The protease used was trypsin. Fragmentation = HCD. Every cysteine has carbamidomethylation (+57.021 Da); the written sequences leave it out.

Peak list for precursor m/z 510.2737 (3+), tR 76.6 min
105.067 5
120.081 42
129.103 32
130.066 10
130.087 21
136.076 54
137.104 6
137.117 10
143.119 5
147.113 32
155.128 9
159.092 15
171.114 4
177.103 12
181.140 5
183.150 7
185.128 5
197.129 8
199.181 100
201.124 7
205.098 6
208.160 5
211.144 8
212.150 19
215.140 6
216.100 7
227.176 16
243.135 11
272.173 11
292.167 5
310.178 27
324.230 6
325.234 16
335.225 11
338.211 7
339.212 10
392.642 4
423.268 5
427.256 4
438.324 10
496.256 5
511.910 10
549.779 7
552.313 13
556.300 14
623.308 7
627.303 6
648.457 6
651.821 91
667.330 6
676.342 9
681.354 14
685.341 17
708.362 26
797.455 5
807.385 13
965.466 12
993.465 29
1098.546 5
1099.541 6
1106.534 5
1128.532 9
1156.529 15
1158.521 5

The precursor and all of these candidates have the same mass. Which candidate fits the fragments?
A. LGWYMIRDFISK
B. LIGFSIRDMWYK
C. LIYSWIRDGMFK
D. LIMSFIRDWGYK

The answer is B.

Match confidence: 99%
Fragment annotation:
a_2 199.181
y_10^2 651.821
imm Y 136.076
imm F 120.081
y_1-18 129.103
y_1 147.113
y_2 310.178
y_11^2 708.362
y_1-17 130.087
b_2 227.176
imm W 159.092
int. GF-28 177.103
y_8^2 549.779
int. SI 201.124
y_9^2 623.308
y_4 627.303
y_8 13C 1099.541
int. GF 205.098
y_3 496.256
y_2-18 292.167
y_8 1098.546
int. IG-28 143.119
int. IG 171.114